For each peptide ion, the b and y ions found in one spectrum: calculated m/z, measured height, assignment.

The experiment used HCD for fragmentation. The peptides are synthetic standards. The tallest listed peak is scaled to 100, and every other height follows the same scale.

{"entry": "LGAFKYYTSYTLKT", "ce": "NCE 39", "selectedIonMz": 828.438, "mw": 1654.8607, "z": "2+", "peakList": [[120.066,2,"y1"],[171.113,100,"b2"],[242.150,91,"b3"],[248.160,63,"y2"],[389.218,13,"b4"],[462.292,6,"y4"],[517.313,10,"b5"],[680.377,21,"b6"],[712.388,4,"y6"],[813.435,3,"y7"],[843.440,8,"b7"],[944.488,5,"b8"],[976.499,3,"y8"],[1031.520,7,"b9"],[1139.562,4,"y9"],[1194.583,2,"b10"],[1267.657,2,"y10"]]}

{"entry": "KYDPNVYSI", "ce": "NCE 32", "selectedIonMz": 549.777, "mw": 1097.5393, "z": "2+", "peakList": [[132.102,49,"y1"],[219.134,100,"y2"],[292.166,4,"b2"],[309.648,6,"b5^2+"],[359.182,3,"b6^2+"],[382.197,5,"y3"],[407.193,26,"b3"],[484.230,3,"b8^2+"],[504.245,3,"b4"],[618.288,53,"b5"],[717.357,92,"b6"],[880.420,34,"b7"],[967.452,15,"b8"]]}

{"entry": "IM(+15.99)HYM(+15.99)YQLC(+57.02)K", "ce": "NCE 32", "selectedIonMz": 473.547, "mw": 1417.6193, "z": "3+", "peakList": [[147.113,34,"y1"],[210.617,1,"y3^2+"],[261.127,2,"b2"],[281.128,7,"b4^2+"],[307.143,100,"y2"],[354.646,15,"b5^2+"],[398.186,38,"b3"],[420.228,75,"y3"],[500.207,7,"b7^2+"],[548.286,28,"y4"],[561.249,27,"b4"],[579.757,22,"y8^2+"],[653.275,33,"y9^2+"],[708.284,30,"b5"],[711.349,39,"y5"],[858.385,10,"y6"],[871.348,8,"b6"],[999.406,9,"b7"],[1021.448,20,"y7"],[1158.507,2,"y8"]]}